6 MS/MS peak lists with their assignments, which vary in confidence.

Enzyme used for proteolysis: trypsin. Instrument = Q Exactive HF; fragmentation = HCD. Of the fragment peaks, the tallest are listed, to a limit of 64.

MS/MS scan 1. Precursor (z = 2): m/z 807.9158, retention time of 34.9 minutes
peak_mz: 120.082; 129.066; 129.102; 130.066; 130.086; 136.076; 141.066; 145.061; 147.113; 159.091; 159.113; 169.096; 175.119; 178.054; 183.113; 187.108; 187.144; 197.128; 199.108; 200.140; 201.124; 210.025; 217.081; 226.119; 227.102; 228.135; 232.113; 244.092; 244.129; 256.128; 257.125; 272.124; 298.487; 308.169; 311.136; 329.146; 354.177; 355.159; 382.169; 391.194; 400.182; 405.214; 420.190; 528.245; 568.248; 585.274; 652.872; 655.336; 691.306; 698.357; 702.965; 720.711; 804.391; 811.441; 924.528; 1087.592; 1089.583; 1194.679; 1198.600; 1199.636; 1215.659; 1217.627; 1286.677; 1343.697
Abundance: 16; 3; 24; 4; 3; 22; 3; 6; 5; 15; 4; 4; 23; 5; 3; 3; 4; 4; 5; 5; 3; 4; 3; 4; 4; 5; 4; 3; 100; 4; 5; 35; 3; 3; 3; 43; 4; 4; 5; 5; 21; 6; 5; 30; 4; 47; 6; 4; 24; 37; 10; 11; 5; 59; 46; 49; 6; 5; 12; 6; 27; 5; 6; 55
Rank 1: [+43.0058]-DIGAQYIIIGHSER
Match probability: 80%
Next best: something unlisted (20%)
Observed mass: 1613.817 Da
Annotated peaks: y1 175.119; y3 391.194; y5 585.274; y6 698.357; y7 811.441; y8 924.528; y10 1215.659; y11 1286.677; y12 1343.697; b2 272.124; b3 329.146; b4 400.182; b5 528.245; b6 691.306; b7 804.391; b10 1087.592; y5-NH3 568.248; b3-H2O 311.136; b4-H2O 382.169; a2 244.129; internal GA 129.066; internal SE 217.081; internal GAQ 257.125; internal QYI 405.214; internal GAQY 420.190; Imm-Y 136.076

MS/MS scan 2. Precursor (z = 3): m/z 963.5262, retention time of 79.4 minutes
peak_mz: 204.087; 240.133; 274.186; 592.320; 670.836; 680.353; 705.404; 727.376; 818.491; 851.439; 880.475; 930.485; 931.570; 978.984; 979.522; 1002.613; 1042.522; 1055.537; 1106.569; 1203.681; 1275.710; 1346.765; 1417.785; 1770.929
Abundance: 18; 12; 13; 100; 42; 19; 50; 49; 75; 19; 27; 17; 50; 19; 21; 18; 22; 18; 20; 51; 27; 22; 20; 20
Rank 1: IVGSGVGGITETDATLAAASNAIILGFNVR via the M+1 peak
Match probability: 60%
Next best: something unlisted (40%)
Observed mass: 2887.557 Da (M+1 peak)
Annotated peaks: y2 274.186; y5 592.320; y6 705.404; y7 818.491; y8 931.570; y9 1002.613; y11 1203.681

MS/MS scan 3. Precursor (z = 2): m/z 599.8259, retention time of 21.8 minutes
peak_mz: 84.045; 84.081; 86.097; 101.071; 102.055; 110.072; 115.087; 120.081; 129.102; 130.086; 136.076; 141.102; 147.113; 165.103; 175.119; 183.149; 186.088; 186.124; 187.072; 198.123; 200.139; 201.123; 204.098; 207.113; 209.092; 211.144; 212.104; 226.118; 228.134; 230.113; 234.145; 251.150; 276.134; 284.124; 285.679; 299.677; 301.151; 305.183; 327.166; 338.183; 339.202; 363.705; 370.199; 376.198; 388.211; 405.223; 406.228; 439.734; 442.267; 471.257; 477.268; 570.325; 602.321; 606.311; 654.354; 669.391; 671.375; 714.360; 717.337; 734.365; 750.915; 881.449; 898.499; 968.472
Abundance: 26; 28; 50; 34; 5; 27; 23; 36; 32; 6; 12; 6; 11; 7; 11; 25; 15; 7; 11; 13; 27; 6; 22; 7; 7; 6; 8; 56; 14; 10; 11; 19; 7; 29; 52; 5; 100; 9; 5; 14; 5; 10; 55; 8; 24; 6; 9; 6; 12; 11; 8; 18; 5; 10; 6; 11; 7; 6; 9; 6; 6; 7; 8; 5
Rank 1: [+57.0215]-GIKDVVTQPQG
Match probability: 70%
Next best: something unlisted (30%)
Observed mass: 1197.637 Da
Annotated peaks: y2 204.098; y3 301.151; b2 228.134; b4 471.257; b5 570.325; b6 669.391; b8 898.499; y2-H2O 186.088; y2-NH3 187.072; y3-NH3 284.124; b3-NH3 339.202; a2 200.139; internal TQP 327.166; internal KDVV 442.267; Imm-Q-NH3 84.045; Imm-K-NH3 84.081; Imm-L/I 86.097; Imm-Q 101.071

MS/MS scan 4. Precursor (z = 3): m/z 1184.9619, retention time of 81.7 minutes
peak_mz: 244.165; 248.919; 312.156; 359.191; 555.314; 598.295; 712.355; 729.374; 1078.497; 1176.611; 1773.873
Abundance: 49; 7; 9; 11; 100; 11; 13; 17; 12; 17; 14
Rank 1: NISTELAPAAIGPYVQGVDLGSMIITSGQIPVDPK via the M+1 peak
Match probability: 55%
Next best: something unlisted (45%)
Observed mass: 3551.864 Da (M+1 peak)
Annotated peaks: y2 244.165; y3 359.191; y5 555.314; b7 729.374; b7-NH3 712.355; internal PVD 312.156

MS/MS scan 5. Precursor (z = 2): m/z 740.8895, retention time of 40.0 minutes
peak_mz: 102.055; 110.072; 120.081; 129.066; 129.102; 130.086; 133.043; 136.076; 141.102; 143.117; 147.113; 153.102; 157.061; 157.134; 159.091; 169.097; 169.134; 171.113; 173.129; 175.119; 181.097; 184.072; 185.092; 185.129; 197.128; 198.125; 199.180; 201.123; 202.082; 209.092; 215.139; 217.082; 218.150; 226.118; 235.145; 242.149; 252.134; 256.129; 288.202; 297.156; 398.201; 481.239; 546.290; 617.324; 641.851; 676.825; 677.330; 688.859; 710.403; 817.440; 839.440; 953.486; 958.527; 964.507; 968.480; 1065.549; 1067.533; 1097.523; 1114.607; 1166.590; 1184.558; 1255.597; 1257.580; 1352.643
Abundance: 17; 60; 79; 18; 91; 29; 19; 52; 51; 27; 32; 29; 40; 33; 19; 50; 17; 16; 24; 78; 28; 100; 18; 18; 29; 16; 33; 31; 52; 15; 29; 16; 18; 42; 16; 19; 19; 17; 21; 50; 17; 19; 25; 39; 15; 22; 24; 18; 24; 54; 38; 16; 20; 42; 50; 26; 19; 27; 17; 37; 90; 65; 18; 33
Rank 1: [+57.0215]-GSLTTFSIANDVAK
Match probability: 65%
Next best: something unlisted (35%)
Observed mass: 1479.764 Da
Annotated peaks: y1 147.113; y2 218.150; y5 546.290; y6 617.324; y8 817.440; y9 964.507; y10 1065.549; b2 202.082; y1-H2O 129.102; y1-NH3 130.086; y2-NH3 201.123; b2-H2O 184.072; b3-H2O 297.156; b4-H2O 398.201; Imm-F 120.081

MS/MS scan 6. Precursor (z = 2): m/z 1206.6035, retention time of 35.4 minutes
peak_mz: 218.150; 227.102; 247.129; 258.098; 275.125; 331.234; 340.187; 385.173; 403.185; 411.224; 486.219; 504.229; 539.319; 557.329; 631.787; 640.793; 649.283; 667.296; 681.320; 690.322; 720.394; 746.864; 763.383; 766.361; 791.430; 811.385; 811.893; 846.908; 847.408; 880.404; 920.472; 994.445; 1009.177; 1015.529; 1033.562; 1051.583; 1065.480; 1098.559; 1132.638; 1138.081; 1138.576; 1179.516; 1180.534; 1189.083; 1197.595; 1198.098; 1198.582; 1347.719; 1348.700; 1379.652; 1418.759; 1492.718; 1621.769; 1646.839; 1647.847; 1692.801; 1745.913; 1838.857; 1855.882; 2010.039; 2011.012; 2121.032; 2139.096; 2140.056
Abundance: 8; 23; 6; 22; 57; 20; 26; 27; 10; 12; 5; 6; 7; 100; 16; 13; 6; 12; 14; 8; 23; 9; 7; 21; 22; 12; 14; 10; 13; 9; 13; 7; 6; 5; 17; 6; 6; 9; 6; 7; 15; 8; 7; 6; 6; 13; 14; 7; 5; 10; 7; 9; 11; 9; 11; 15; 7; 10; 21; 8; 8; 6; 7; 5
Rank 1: HQELIVASSYSK[+57.0215]NFGLYNER
Match probability: 25%
Next best: HQELIVASSYSKNFGLYNE[+57.0215]R (10%); something unlisted (65%)
Positional isomers that this scan does not fully resolve.
Observed mass: 2411.192 Da
Annotated peaks, taking the likeliest candidate: y9 1197.595; y13 1621.769; y13^2 811.385; y14 1692.801; y14^2 846.908; y19^2 1138.081; b6 720.394; b7 791.430; b11-NH3 1198.582; parent-NH3^2 1198.098; y13^2+i 811.893; y14^2+i 847.408; y19^2+i 1138.576